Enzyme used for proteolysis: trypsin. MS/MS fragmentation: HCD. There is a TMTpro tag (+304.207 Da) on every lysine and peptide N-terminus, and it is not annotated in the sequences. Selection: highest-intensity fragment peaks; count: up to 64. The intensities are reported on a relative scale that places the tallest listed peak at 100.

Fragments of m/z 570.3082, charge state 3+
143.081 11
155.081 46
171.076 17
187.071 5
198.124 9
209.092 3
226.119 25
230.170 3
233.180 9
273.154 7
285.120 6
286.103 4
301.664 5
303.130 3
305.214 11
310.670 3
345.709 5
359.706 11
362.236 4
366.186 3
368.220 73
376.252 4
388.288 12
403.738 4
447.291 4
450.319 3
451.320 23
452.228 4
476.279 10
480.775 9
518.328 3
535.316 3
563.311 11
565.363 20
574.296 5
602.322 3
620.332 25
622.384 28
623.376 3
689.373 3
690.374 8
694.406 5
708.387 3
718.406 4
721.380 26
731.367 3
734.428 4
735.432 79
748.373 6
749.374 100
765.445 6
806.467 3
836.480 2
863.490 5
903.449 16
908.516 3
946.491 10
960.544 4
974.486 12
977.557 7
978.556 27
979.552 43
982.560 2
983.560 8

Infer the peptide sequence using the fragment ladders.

The precursor, m/z 570.3082 with charge state 3+, has neutral mass 1707.903 Da.

y fragments, read from the C-terminus, starting with one water and one proton (19.018):
y1 451.320: +432.302 = K(+304.21)
y2 565.363: +114.043 = N
y3 622.384: +57.021 = G
y4 735.432: +113.048 = P(+15.99)
y5 806.467: +71.035 = A
y6 863.490: +57.023 = G
y7 960.544: +97.054 = P
From the last y ion to the intact peptide (MH+): 748.37 = a gap that this step does not resolve

For the b series, read from the N-terminus and start from a proton (1.007):
b1 362.236: +361.229 = G with the terminal +304.21
b2 476.279: +114.043 = N
b3 563.311: +87.032 = S
b4 620.332: +57.021 = G
b5 749.374: +129.042 = E
b7 903.449: +154.075 = possibly G + P
b8 974.486: +71.037 = A

Match: GNSGEPGAP[Oxidation]GNK, calculated mass 1707.904 Da.

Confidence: 90%
Explained peaks: internal P[Oxidation]G-CO at 143.081; internal PG at 155.081; internal P[Oxidation]G at 171.076; internal GE at 187.071; internal PGA at 226.119; internal P[Oxidation]GN at 285.120; intact tag at 305.214; y4-NH3++ at 359.706; b1+ at 362.236; y4++ at 368.220; y5++ at 403.738; y1+ at 451.320; b2+ at 476.279; y7++ at 480.775; a3+ at 535.316; b3+ at 563.311; y2+ at 565.363; b4-H2O+ at 602.322; b4+ at 620.332; y3+ at 622.384; y4-NH3+ at 718.406; a5+ at 721.380; b5-H2O+ at 731.367; y4+ at 735.432; b5+ at 749.374; y5+ at 806.467; y6+ at 863.490; b7+ at 903.449; a8+ at 946.491; y7+ at 960.544; b8+ at 974.486